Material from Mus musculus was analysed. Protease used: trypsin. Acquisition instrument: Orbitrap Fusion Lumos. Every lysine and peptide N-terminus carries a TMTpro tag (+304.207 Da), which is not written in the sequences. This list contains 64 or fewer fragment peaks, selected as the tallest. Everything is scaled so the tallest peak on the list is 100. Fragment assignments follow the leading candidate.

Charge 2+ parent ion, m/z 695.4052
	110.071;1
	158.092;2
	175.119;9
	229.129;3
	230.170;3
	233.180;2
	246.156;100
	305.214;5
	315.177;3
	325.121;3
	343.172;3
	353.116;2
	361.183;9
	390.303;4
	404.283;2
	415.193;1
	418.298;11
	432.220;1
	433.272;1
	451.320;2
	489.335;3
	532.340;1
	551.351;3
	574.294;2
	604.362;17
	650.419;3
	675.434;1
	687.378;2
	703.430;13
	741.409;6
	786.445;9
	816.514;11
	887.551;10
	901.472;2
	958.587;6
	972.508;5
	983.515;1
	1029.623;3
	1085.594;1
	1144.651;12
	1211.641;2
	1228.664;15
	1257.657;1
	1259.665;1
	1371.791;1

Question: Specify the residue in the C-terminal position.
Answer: Arginine (R).

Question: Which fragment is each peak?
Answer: 175.119 is y1, 361.183 is y3, 432.220 is y4, 687.378 is y7, 786.445 is y8, 901.472 is y9, 972.508 is y10, 418.298 is b1, 489.335 is b2, 604.362 is b3, 703.430 is b4, 958.587 is b7, 1029.623 is b8, 158.092 is y1-NH3, 343.172 is y3-H2O, 415.193 is y4-NH3, 390.303 is a1, 675.434 is a4, 305.214 is cleaved tag

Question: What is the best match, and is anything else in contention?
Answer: LADVVVGAEGR (99%)

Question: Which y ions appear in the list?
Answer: y1, y3, y4, y7, y8, y9 and y10.

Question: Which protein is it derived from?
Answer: Integrin alpha-L (Itgal, P24063), residues 594 to 604.

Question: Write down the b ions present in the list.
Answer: b1, b2, b3, b4, b7 and b8.

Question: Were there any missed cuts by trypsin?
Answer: None.